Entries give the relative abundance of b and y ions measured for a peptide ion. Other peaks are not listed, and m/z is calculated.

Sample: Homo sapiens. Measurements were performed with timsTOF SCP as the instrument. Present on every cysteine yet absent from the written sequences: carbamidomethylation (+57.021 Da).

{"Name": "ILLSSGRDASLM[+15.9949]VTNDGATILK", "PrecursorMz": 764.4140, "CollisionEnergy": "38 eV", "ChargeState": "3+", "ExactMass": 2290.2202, "mass": [227.175, 340.259, 373.281, 421.740, 427.292, 474.329, 500.775, 545.366, 589.808, 602.387, 630.834, 646.350, 680.369, 717.414, 730.893, 831.457, 842.473, 873.938, 889.459, 913.510, 932.505, 932.975, 976.491, 1000.542, 1031.573, 1033.033, 1089.575, 1113.626, 1178.609, 1291.693], "intensity": [370, 603, 255, 656, 328, 603, 437, 520, 661, 656, 806, 375, 380, 286, 473, 645, 286, 375, 406, 312, 489, 786, 755, 411, 109, 999, 338, 312, 255, 599], "assignment": ["b(2)", "b(3)", "y(3)", "b(8)++", "b(4)", "y(4)", "b(10)++", "y(5)", "y(11)++", "y(6)", "b(12)++", "y(12)++", "b(13)++", "y(7)", "b(14)++", "y(8)", "b(8)", "b(17)++", "y(17)++", "b(9)", "y(9)", "y(18)++", "y(19)++", "b(10)", "y(10)", "y(20)++", "y(21)++", "b(11)", "y(11)", "y(12)"]}

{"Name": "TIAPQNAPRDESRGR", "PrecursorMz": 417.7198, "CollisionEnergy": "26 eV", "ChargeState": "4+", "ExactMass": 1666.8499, "mass": [302.662, 360.175, 475.264, 475.274, 486.752, 522.271, 579.292, 604.316, 643.321, 691.848, 727.366], "intensity": [447, 532, 442, 785, 512, 626, 999, 313, 577, 472, 447], "assignment": ["y(5)++", "y(6)++", "b(9)++", "y(4)", "y(8)++", "y(9)++", "y(10)++", "y(5)", "y(11)++", "y(12)++", "y(13)++"]}

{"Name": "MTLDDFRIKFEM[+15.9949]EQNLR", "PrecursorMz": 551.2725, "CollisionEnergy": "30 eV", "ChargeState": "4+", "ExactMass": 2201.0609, "mass": [402.246, 530.305, 659.347, 662.340, 740.390, 772.368, 806.383, 928.952, 935.425, 1267.650], "intensity": [664, 579, 605, 999, 480, 453, 434, 539, 276, 427], "assignment": ["y(3)", "y(4)", "y(5)", "y(10)++", "y(11)++", "b(12)++", "y(6)", "y(14)++", "y(7)", "b(10)"]}

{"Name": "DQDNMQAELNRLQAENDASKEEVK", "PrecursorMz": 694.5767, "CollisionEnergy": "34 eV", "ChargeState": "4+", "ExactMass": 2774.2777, "mass": [244.093, 359.120, 473.163, 504.266, 510.254, 604.203, 610.294, 632.361, 719.393, 732.262, 790.430, 905.457, 987.000], "intensity": [435, 777, 811, 982, 999, 256, 777, 282, 470, 504, 487, 478, 845], "assignment": ["b(2)", "b(3)", "b(4)", "y(4)", "y(9)++", "b(5)", "y(11)++", "y(5)", "y(6)", "b(6)", "y(7)", "y(8)", "y(17)++"]}

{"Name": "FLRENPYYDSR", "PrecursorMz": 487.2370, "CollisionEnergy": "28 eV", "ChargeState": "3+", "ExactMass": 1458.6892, "mass": [262.151, 377.178, 379.203, 400.682, 417.261, 540.241, 542.267, 546.303, 600.276, 656.818, 660.346, 703.305, 800.357], "intensity": [358, 390, 470, 629, 553, 609, 490, 231, 494, 478, 999, 350, 422], "assignment": ["y(2)", "y(3)", "b(6)++", "y(6)++", "b(3)", "y(4)", "b(8)++", "b(4)", "y(9)++", "y(10)++", "b(5)", "y(5)", "y(6)"]}

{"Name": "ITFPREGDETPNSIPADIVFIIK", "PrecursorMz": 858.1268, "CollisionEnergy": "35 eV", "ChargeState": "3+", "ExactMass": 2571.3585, "mass": [508.313, 564.855, 573.775, 713.919, 722.839, 744.404, 779.381, 828.964, 918.566, 1015.619, 1045.495, 1146.543], "intensity": [843, 785, 915, 902, 999, 331, 136, 285, 370, 558, 396, 363], "assignment": ["y(9)++", "y(10)++", "b(10)++", "y(13)++", "b(13)++", "b(6)", "b(14)++", "y(15)++", "y(8)", "y(9)", "b(9)", "b(10)"]}